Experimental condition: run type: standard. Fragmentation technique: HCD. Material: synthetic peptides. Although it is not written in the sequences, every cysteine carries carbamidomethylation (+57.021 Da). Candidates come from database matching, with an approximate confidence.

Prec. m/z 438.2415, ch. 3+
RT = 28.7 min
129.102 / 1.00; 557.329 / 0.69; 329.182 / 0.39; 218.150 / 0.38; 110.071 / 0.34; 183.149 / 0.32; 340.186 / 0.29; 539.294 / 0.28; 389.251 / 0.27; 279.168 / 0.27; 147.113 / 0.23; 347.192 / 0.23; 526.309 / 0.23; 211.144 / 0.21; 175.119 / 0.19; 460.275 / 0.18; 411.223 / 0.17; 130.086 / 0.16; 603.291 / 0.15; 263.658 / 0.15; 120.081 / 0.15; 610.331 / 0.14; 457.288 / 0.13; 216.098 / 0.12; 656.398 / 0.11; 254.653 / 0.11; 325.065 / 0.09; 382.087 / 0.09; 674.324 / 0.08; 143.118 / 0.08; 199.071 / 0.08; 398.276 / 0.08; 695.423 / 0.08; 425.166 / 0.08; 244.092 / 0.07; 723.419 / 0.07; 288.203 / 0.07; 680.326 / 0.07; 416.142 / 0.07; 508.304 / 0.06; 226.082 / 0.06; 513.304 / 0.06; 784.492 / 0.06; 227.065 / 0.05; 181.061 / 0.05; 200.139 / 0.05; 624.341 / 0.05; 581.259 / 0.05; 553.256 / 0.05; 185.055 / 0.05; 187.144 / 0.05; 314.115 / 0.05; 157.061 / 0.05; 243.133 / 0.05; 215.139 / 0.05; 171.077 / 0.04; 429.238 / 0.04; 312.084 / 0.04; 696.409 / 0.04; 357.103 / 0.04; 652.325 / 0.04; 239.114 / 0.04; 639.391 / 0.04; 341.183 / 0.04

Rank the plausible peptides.
NEDGIKVPIEAK (99%)

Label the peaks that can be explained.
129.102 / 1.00 y1-H2O; 557.329 / 0.69 y5; 329.182 / 0.39 y3-H2O; 218.150 / 0.38 y2; 110.071 / 0.34 ?; 183.149 / 0.32 ?; 340.186 / 0.29 PIE internal; 539.294 / 0.28 ?; 389.251 / 0.27 ?; 279.168 / 0.27 y5²⁺; 147.113 / 0.23 y1; 347.192 / 0.23 y3; 526.309 / 0.23 y10-H2O²⁺; 211.144 / 0.21 ?; 175.119 / 0.19 ?; 460.275 / 0.18 y4; 411.223 / 0.17 PIEA internal; 130.086 / 0.16 y1-NH3; 603.291 / 0.15 ?; 263.658 / 0.15 ?; 120.081 / 0.15 ?; 610.331 / 0.14 ?; 457.288 / 0.13 ?; 216.098 / 0.12 a2; 656.398 / 0.11 y6; 254.653 / 0.11 ?; 325.065 / 0.09 ?; 382.087 / 0.09 ?; 674.324 / 0.08 ?; 143.118 / 0.08 ?; 199.071 / 0.08 ?; 398.276 / 0.08 GIKV internal; 695.423 / 0.08 ?; 425.166 / 0.08 ?; 244.092 / 0.07 b2; 723.419 / 0.07 ?; 288.203 / 0.07 ?; 680.326 / 0.07 ?; 416.142 / 0.07 b4; 508.304 / 0.06 ?; 226.082 / 0.06 b2-H2O; 513.304 / 0.06 ?; 784.492 / 0.06 y7; 227.065 / 0.05 b2-NH3; 181.061 / 0.05 ?; 200.139 / 0.05 y2-H2O; 624.341 / 0.05 ?; 581.259 / 0.05 ?; 553.256 / 0.05 ?; 185.055 / 0.05 ?; 187.144 / 0.05 ?; 314.115 / 0.05 ?; 157.061 / 0.05 ?; 243.133 / 0.05 ?; 215.139 / 0.05 ?; 171.077 / 0.04 ?; 429.238 / 0.04 ?; 312.084 / 0.04 ?; 696.409 / 0.04 ?; 357.103 / 0.04 ?; 652.325 / 0.04 ?; 239.114 / 0.04 ?; 639.391 / 0.04 ?; 341.183 / 0.04 ?

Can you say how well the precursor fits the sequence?
A theoretical m/z of 438.2418 puts the error at -0.6 ppm.

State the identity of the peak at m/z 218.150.
The signal at m/z 218.150 corresponds to y2, namely the last 2 residues (AK), charge 1+.

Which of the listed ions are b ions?
b2 and b4.